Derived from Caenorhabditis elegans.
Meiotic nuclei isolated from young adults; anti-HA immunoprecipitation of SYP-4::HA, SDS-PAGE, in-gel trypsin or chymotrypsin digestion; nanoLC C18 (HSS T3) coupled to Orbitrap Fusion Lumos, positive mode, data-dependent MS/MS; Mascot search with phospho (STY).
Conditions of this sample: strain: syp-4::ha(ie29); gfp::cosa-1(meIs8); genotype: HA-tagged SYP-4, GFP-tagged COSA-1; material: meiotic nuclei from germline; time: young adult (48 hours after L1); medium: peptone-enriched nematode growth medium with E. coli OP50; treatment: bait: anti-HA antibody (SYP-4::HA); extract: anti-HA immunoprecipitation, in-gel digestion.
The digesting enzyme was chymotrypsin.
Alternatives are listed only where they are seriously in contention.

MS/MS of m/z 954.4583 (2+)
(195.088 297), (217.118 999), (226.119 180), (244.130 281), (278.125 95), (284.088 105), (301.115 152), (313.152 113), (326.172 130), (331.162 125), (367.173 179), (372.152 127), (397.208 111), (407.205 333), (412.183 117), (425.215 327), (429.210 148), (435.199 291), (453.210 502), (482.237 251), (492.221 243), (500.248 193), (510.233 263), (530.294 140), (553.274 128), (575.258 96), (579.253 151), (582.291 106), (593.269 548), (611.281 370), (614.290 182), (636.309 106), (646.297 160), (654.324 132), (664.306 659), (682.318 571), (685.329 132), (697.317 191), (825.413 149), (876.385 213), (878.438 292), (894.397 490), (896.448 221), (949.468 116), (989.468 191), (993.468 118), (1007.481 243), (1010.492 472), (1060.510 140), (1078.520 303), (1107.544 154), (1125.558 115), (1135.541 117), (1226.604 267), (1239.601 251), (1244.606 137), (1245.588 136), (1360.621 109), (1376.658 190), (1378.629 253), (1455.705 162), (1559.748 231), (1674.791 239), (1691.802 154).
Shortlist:
1) ESVHGTAPDIAGQDKANPT (99%)
Formula: C79H126N24O31; Theoretical neutral mass: 1906.9021 Da; Explained intensity: 71%; Bonds covered: 11 of 18; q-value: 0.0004; Taxon: Caenorhabditis elegans; Precursor neutral mass: 1906.902 Da; Cleavage: one end was not made by the enzyme; Order not fixed by the main ion series: E1-H4, P8-D9, Q13-D14, K15-A16, P18-T19
Peak identities:
y2: 217.118
b7-H2O: 664.306
b7: 682.318
b6-H2O: 593.269
b4: 453.210
b9: 894.397
b6: 611.281
a4: 425.215
b11: 1078.520
internal HG: 195.088
b4-H2O: 435.199
internal DK: 244.130
y12: 1226.604
b5: 510.233
b14: 1378.629
a5: 482.237
b5-H2O: 492.221
b10: 1007.481
b17-NH3: 1674.791
b16-H2O: 1559.748
b9-H2O: 876.385
b10-H2O: 989.468
internal HGTA: 367.173
y15: 1455.705
a12: 1107.544
b17: 1691.802
internal GQD: 301.115
internal GQDK: 429.210
b11-H2O: 1060.510
y5: 530.294
b13-H2O: 1245.588
a7: 654.324
internal PDI: 326.172
internal AGQD: 372.152
y3: 331.162
b12: 1135.541
y3-H2O: 313.152
internal APDI: 397.208
b14-H2O: 1360.621
internal PDIAGQ: 582.291